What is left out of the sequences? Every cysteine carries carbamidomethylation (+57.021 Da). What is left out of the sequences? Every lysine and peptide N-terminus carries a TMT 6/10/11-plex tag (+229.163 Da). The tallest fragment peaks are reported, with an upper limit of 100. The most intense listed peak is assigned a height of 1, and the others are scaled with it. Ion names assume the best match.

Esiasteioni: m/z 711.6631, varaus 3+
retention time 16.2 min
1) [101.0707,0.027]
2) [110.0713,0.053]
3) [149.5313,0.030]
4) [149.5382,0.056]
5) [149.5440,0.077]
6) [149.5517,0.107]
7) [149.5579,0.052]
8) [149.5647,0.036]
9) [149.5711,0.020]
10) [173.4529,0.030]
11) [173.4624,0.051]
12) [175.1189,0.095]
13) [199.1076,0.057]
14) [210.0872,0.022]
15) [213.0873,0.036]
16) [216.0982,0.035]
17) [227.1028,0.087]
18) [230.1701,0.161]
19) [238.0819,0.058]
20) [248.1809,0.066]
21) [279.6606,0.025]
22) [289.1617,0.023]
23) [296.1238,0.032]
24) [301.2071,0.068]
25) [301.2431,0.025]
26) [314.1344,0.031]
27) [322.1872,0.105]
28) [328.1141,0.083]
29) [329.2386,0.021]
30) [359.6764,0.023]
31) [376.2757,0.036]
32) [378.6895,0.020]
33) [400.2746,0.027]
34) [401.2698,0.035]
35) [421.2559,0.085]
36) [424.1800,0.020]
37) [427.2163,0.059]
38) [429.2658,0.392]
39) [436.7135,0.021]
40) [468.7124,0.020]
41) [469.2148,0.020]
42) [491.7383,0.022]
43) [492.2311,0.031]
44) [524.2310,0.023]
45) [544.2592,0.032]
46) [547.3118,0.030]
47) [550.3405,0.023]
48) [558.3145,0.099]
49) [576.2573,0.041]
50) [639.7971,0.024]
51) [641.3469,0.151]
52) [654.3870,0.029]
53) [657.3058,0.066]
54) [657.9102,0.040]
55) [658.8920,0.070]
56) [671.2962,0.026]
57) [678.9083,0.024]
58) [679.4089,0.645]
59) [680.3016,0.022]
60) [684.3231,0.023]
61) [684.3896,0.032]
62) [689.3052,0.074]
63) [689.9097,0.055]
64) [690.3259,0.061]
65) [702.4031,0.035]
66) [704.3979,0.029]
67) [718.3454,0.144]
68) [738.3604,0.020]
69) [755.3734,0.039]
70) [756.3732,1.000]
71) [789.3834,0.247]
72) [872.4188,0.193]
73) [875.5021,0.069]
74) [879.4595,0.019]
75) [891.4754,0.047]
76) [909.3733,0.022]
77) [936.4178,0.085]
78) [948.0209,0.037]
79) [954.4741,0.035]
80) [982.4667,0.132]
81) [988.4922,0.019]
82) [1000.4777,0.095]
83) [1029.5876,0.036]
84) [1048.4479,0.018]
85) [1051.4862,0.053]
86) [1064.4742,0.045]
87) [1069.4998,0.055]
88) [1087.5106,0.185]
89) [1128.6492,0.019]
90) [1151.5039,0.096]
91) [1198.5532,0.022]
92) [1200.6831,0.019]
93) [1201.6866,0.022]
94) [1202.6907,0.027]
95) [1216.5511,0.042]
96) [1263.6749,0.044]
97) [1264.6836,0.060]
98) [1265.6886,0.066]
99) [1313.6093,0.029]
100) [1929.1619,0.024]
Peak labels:
m/z 101.0707: imm Q
m/z 110.0713: imm H
m/z 175.1189: y1
m/z 199.1076: int PE-28
m/z 213.0873: int PD
m/z 216.0982: int SQ
m/z 227.1028: int PE
m/z 230.1701: whole tag
m/z 279.6606: y4(2+)
m/z 296.1238: int PES-18
m/z 301.2071: b1
m/z 314.1344: int PES
m/z 322.1872: y2
m/z 328.1141: int PDD
m/z 359.6764: y5(2+)
m/z 401.2698: a2
m/z 421.2559: y3
m/z 429.2658: b2
m/z 436.7135: y7-64(2+)
m/z 468.7124: y7(2+)
m/z 469.2148: y7(2+) 13C
m/z 524.2310: y8-17(2+)
m/z 544.2592: y9-64(2+)
m/z 558.3145: y4
m/z 576.2573: y9(2+)
m/z 641.3469: b4
m/z 657.3058: y11-64(2+)
m/z 680.3016: y11-18(2+)
m/z 689.3052: y11(2+)
m/z 690.3259: p-64(3+)
m/z 718.3454: y5
m/z 738.3604: b5-18
m/z 756.3732: b5
m/z 789.3834: y6
m/z 872.4188: y7-64
m/z 936.4178: y7
m/z 954.4741: a7
m/z 982.4667: b7
m/z 1000.4777: y8-64
m/z 1051.4862: b8-18
m/z 1064.4742: y8
m/z 1069.4998: b8
m/z 1087.5106: y9-64
m/z 1151.5039: y9
m/z 1216.5511: y10-64
m/z 1313.6093: y11-64
Putative peptide: AQPDDPESQM[Oxidation]ACHVFR
Est. probability: 0.99
Could also be: none found
Modified residues: oxidation on M10
Intensity explained: 64%
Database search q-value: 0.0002
Order not shown by the fragments: P3-D4, P6-E7

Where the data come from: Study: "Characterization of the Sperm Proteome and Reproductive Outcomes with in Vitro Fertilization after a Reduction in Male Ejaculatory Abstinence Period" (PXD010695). Taxonomy: Homo sapiens. Sperm proteins digested with trypsin; label-free LC-MS/MS proteomics and analysis of lysine modifications (trimethyl, butyryl, propionyl, malonyl). The sample: material: sperm from semen; clinical group: normal. Proteins were cut into peptides with trypsin. Instrument and fragmentation method: Orbitrap Fusion, HCD.